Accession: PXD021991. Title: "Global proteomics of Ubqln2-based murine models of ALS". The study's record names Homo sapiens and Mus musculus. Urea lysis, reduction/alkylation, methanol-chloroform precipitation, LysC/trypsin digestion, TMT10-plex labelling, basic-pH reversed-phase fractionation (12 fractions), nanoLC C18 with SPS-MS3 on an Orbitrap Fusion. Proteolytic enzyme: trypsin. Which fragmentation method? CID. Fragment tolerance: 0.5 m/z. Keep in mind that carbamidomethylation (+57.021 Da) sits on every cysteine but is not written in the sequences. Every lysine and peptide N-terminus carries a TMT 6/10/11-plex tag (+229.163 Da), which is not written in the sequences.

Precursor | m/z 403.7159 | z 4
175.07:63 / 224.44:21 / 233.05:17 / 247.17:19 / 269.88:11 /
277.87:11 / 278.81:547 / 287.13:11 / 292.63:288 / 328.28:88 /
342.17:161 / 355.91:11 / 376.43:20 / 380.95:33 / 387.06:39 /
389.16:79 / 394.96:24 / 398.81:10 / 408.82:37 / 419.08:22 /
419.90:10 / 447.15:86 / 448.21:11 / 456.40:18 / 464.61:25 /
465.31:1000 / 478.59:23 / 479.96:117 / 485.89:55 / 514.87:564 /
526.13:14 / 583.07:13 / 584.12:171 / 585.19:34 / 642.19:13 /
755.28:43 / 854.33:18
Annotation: 175.07: y1 +R, 387.06: y3 +PD, 328.28: y5^2 +IR, 408.82: y6^2 +C, 465.31: y7^2 +L, 514.87: y8^2 +V, 447.15: b2 +GC, 584.12: b3 +H, 292.63: b3^2, 342.17: b4^2 +V, 478.59: b6^2 +LC, 479.96: b10^3, 419.08: a2, 448.21: b2 13C, 585.19: b3 13C
Sequence: GCHVLCIRPDR
Conf.: 99%
Elemental formula: C64[13C]4H115N22[15N]O18S2
Theoretical neutral mass: 1610.8336 Da
Precursor error: +0.5 ppm
Explained intensity: 73%
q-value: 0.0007
Taxon: Mus musculus
Measured neutral mass: 1610.834 Da
Order taken from the database: G1-C2, I7-R8, P9-D10